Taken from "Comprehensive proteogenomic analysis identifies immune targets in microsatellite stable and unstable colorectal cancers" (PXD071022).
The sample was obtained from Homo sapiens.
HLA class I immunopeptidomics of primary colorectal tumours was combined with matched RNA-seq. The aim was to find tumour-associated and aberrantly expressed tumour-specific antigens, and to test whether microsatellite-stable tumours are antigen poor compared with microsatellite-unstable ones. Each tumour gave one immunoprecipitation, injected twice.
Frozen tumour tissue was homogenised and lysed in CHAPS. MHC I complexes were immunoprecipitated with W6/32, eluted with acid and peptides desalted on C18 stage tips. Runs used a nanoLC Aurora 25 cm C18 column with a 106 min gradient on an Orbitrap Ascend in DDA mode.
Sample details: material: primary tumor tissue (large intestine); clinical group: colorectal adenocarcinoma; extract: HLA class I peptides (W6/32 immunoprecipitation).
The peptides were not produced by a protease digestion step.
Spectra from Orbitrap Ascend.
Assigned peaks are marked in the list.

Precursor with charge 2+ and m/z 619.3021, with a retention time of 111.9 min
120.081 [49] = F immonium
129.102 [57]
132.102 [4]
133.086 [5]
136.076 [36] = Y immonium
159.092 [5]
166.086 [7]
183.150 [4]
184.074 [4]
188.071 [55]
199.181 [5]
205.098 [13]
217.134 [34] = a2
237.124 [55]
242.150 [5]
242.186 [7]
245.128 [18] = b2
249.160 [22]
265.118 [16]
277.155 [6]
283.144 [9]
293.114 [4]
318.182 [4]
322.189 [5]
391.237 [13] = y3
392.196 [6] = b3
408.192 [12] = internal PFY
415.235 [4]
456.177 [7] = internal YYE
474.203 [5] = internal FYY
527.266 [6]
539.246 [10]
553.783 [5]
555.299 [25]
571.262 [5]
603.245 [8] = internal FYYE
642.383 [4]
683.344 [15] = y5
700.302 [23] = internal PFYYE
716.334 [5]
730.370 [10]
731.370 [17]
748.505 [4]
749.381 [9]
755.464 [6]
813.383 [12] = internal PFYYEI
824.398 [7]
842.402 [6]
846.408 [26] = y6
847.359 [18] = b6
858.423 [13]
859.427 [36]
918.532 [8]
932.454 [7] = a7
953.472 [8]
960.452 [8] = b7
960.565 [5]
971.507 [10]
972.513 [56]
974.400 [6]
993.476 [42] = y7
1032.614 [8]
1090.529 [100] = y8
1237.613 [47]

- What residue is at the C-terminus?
  Residue: methionine (M).

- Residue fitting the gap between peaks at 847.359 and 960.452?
  The residue mass of leucine or isoleucine (L/I) is 113.084, which matches the gap of 113.093.

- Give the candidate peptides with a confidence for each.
  FPFYYEIKM
ID confidence: very strong, 99%
Could also be: none

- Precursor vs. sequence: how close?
  m/z (calc) = 619.3017; error = +0.6 ppm.

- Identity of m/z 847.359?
  The identity of the m/z 847.359 peak is b6: the first 6 residues (FPFYYE), charge 1+.

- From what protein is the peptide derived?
  Receptor expression-enhancing protein 4 (REEP4, Q9H6H4), residues 62 to 70.

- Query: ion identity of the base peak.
  m/z 1090.529 = y8; the last 8 residues (PFYYEIKM), charge 1+.